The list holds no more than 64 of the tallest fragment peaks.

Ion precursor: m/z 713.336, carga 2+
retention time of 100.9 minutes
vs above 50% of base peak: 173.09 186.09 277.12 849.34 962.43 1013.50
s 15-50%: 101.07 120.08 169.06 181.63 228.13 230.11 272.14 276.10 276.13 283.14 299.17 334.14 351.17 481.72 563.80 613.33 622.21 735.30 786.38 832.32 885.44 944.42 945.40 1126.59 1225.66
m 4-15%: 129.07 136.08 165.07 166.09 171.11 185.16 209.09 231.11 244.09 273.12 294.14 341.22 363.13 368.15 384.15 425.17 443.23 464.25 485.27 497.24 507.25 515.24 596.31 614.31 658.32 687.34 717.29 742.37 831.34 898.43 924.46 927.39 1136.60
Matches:
- M[+15.9949]QSSGDLNLIGQF [0.99]
Mods: oxidation on M1; Backbone bonds with an ion: 9 of 12; Peptide ends: one end was not made by the enzyme; Order not shown by the fragments: M1-Q2, S4-D6
Matched peaks: immonium Q at 101.07; immonium F at 120.08; y1 at 166.09; b2 at 276.10; y2-18 at 276.13; y2-17 at 277.12; y2 at 294.14; internal IGQ at 299.17; y3-17 at 334.14; internal LNL at 341.22; y3 at 351.17; b3 at 363.13; y4 at 464.25; b6 at 622.21; b7-18 at 717.29; b7 at 735.30; b8-18 at 831.34; b8-17 at 832.32; b8 at 849.34; b9-64 at 898.43; b9-18 at 944.42; b9-17 at 945.40; b9 at 962.43

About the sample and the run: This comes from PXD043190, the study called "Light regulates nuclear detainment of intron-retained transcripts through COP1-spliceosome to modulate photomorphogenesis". The sample originates from Arabidopsis thaliana. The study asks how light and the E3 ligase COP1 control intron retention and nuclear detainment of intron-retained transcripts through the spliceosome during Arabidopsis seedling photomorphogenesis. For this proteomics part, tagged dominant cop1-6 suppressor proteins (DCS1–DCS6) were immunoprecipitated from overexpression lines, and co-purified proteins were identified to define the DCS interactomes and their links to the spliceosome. Recorded for this sample: genotype: DCS2 overexpression (YFP tag); treatment: immunoprecipitation bait DCS2 (YFP tag). Digestion enzyme: trypsin. Tandem mass spectra were obtained on Orbitrap Fusion by means of HCD fragmentation.